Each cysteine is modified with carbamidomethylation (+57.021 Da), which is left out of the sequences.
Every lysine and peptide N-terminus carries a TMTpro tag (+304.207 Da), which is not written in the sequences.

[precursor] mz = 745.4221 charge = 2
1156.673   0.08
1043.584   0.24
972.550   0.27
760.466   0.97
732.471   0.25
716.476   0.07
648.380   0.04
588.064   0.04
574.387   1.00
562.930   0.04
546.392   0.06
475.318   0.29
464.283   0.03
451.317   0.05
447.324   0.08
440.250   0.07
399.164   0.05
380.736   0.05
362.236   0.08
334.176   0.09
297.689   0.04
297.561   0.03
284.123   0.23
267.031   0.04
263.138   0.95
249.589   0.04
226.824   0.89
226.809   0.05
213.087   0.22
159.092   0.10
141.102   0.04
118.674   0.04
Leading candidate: GIVWPDAIAPF
P(correct): 99%
Also possible: none
Bond coverage: 8 of 10
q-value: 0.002
Termini: one end was not made by the enzyme
Marked peaks: Imm-W at 159.092; internal PD at 213.087; y2 at 263.138; internal PDA at 284.123; y3 at 334.176; b1 at 362.236; internal WPD at 399.164; a2 at 447.324; b2 at 475.318; a3 at 546.392; b3 at 574.387; a4 at 732.471; b4 at 760.466; b6 at 972.550; b7 at 1043.584; b8 at 1156.673

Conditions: The proteins underwent trypsin digestion. Data were collected on Orbitrap Fusion Lumos.